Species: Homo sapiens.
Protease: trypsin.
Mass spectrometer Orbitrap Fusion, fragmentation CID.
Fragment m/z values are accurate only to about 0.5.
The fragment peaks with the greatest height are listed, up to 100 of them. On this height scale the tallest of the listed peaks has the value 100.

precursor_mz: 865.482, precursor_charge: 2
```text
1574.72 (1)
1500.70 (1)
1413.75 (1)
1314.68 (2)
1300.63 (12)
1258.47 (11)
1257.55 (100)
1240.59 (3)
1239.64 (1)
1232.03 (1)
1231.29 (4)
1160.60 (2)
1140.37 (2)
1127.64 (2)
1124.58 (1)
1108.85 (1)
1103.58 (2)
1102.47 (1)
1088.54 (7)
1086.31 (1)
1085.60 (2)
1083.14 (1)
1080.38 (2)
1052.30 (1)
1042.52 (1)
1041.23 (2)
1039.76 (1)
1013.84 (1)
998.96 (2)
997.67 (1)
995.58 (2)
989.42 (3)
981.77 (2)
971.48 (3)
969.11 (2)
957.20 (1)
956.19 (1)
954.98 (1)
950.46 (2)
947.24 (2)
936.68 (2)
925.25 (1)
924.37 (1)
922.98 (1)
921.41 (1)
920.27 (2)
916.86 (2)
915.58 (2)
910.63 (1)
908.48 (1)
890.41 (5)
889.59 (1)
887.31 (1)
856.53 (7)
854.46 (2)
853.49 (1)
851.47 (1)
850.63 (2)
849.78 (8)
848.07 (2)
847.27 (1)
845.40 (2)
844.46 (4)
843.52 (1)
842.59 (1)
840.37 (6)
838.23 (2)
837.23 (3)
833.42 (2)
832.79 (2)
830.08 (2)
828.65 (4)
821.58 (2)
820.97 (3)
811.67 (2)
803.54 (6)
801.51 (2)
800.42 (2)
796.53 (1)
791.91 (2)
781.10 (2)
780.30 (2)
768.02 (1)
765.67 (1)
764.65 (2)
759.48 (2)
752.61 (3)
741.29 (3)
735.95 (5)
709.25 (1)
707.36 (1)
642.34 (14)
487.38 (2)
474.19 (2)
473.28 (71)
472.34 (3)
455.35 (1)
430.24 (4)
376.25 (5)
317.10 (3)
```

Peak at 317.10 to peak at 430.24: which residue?
A difference of 113.14 is observed; it matches leucine or isoleucine (L/I), residue mass 113.08.

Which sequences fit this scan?
(+229.16)-SLPDVVMNGDPK(+229.16)
Est. probability: 99%

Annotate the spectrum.
317.10 (b1); 376.25 (y1); 430.24 (b2); 473.28 (y2); 474.19 (y2 iso1); 642.34 (b4); 840.37 (b6); 856.53 (precursor-H2O(2+)); 890.41 (y6); 989.42 (y7); 1088.54 (y8); 1240.59 (b10-NH3); 1257.55 (b10); 1258.47 (b10 iso1); 1300.63 (y10)

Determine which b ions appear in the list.
b1, b2, b4, b6 and b10.

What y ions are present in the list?
y1, y2, y6, y7, y8 and y10.